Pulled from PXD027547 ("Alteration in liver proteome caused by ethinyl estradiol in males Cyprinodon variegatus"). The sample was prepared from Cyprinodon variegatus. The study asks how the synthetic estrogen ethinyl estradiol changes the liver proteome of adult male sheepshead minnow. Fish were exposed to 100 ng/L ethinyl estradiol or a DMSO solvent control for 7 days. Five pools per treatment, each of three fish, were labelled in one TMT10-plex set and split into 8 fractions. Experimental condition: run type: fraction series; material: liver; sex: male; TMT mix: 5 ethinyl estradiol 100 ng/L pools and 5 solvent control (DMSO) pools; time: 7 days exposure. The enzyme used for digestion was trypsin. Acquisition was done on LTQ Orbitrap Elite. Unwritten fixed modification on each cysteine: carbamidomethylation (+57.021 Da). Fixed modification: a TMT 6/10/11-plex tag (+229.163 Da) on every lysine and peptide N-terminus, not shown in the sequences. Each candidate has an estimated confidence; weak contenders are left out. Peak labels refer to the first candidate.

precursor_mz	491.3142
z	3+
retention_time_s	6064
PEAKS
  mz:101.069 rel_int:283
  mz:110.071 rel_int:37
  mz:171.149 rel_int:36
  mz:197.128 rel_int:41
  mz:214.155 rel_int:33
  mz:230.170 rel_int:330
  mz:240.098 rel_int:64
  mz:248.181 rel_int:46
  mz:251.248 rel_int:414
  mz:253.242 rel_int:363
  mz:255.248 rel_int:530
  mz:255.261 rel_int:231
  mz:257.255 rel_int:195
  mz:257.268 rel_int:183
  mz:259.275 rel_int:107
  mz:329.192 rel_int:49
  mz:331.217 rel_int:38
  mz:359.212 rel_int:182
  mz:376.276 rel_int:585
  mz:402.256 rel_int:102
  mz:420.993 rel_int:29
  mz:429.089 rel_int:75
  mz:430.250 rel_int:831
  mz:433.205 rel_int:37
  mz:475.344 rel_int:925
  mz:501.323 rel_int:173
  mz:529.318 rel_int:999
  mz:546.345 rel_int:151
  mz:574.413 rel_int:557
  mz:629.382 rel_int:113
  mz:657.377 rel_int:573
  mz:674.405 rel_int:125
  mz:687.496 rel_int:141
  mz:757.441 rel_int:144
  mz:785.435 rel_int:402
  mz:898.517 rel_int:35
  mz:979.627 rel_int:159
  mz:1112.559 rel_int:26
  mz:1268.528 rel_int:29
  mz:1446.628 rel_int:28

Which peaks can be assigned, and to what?
- y1, 376.276
- y2, 475.344
- y3, 574.413
- y4, 687.496
- b1, 359.212
- b2, 430.250
- b3, 529.318
- b4, 657.377
- b5, 785.435
- b6, 898.517
- a1, 331.217
- a2, 402.256
- a3, 501.323
- a4, 629.382
- a5, 757.441
- imm. Q, 101.069
- whole tag, 230.170

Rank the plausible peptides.
EAVQQLVVK
Probability correct: 99%
Could also be: none